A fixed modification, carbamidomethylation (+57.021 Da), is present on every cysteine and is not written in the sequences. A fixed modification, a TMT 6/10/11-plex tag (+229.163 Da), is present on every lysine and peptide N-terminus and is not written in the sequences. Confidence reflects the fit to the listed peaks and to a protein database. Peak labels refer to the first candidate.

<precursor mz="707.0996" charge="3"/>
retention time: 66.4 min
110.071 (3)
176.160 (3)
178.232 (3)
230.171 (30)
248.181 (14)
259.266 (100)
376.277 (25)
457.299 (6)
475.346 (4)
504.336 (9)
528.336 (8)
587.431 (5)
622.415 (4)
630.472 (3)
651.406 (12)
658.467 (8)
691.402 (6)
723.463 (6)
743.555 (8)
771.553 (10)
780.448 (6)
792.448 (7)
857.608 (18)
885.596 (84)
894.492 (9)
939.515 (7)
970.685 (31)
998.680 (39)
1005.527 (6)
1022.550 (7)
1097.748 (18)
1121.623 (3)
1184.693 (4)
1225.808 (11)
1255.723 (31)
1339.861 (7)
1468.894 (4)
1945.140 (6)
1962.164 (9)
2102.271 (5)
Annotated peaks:
mz,ion
376.28,y1
504.34,y2
651.41,y3
780.45,y4
894.49,y5
1022.55,y6
1121.62,y7
587.43,b1
658.47,b2
771.55,b3
885.60,b4
998.68,b5
1097.75,b6
1225.81,b7
1339.86,b8
1468.89,b9
1005.53,y6-NH3
630.47,a2
743.56,a3
970.69,a5
230.17,whole tag
Hits:
  KALNIVQNEFQK, 99%
Modifications: only the fixed ones | Theoretical neutral mass: 2118.2770 Da | Precursor mass error: +0.0 ppm | Intensity explained: 58% | Bonds covered: 11 of 11 | Source protein: Glycine betaine/carnitine/choline-binding protein OpuCC (opuCC, O32243) | Protein positions: 110-121 | Taxon: Bacillus subtilis | Neutral mass: 2118.277 Da | Order not fixed by the main ion series: none

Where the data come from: Organism of origin: Bacillus subtilis PY79. Sample conditions: strain: PY79; material: mature spores; extract: high pH reversed-phase peptide fraction; fraction: 7. Enzyme: trypsin. The mass spectrometer used for acquisition was Orbitrap Fusion.